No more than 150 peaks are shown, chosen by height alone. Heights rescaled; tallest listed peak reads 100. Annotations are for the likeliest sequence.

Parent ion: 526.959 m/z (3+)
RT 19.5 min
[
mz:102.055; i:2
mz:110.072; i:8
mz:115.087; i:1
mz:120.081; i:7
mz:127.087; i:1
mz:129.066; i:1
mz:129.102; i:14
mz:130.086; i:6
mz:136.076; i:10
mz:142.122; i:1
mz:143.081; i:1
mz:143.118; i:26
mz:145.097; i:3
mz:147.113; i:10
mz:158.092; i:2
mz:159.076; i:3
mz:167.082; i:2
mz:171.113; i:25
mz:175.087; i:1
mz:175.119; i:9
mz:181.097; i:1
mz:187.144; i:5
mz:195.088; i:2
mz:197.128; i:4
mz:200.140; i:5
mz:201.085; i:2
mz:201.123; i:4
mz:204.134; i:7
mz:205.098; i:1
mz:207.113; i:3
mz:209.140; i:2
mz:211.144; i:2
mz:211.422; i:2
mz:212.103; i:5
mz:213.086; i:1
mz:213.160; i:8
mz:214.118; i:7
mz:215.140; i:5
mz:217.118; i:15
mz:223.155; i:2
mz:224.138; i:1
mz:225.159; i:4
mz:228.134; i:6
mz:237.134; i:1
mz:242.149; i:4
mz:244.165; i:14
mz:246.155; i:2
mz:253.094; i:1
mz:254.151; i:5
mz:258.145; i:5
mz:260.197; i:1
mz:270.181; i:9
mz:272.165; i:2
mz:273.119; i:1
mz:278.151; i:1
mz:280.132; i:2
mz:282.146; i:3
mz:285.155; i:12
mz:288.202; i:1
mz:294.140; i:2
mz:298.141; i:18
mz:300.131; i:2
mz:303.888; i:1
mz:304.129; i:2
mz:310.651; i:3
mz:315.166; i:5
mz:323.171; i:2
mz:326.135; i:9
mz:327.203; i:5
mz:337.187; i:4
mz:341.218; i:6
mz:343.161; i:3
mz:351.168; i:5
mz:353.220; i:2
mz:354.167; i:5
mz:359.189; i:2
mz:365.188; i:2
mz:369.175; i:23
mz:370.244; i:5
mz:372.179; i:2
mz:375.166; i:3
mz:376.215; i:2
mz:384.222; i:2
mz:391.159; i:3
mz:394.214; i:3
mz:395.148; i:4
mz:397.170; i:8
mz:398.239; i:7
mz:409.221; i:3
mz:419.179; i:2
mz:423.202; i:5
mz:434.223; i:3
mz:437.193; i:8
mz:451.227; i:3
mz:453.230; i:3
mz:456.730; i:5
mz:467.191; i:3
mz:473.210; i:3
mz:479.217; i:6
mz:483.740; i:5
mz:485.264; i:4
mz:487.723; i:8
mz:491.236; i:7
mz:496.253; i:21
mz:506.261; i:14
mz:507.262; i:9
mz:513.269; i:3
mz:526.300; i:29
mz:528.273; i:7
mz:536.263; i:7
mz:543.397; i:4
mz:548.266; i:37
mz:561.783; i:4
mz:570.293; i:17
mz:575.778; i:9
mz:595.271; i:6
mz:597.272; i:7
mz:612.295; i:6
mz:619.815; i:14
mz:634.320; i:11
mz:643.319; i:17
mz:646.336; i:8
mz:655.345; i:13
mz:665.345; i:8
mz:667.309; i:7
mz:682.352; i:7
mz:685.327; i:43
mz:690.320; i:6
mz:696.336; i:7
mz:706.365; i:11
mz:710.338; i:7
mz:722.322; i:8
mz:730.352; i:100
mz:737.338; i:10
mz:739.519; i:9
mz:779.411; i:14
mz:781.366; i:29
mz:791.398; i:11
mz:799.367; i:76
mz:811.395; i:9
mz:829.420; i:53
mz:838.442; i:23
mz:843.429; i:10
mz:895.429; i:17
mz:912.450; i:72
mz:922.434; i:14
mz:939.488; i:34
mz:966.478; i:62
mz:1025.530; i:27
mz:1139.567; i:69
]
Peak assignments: 147.113 y_1; 204.134 y_2; 434.223 y_4; 491.236 y_5; 548.266 y_6; 685.327 y_7; 343.161 y_7 2+; 799.367 y_8; 912.450 y_9; 456.730 y_9 2+; 1025.530 y_10; 513.269 y_10 2+; 1139.567 y_11; 570.293 y_11 2+; 655.345 y_13 2+; 171.113 b_2; 270.181 b_3; 341.218 b_4; 129.102 y_1-H2O; 130.086 y_1-NH3; 315.166 y_3-H2O; 667.309 y_7-H2O; 781.366 y_8-H2O; 895.429 y_9-NH3; 561.783 y_11-NH3 2+; 646.336 y_13-H2O 2+; 143.118 a_2; 285.155 int AVN; 327.203 int VNL; 384.222 int VAVN; 398.239 int AVNL; 102.055 imm E; 110.072 imm H
Sequences that fit: {"AVVAVNLINHGGTEGK": "99%"}
Mods: none; Monoisotopic mass: 1577.8526 Da; Cleavages seen: 13 of 15; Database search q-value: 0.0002; Protein match: SAC domain-containing protein (PPAR00522_LOCUS1288, A0A7S0URE1); Residues whose order the peaks leave open: A1-V2, T13-E14

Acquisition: Sample source (organism): Polytomella sp. SAG 198.80. Recorded for this sample: strain: SAG 198.80; material: cells; medium: HBP medium with butyrate (1 gC/L); time: exponential growth phase. Proteins were subjected to digestion with trypsin. Measurements were performed with Q Exactive HF as the instrument.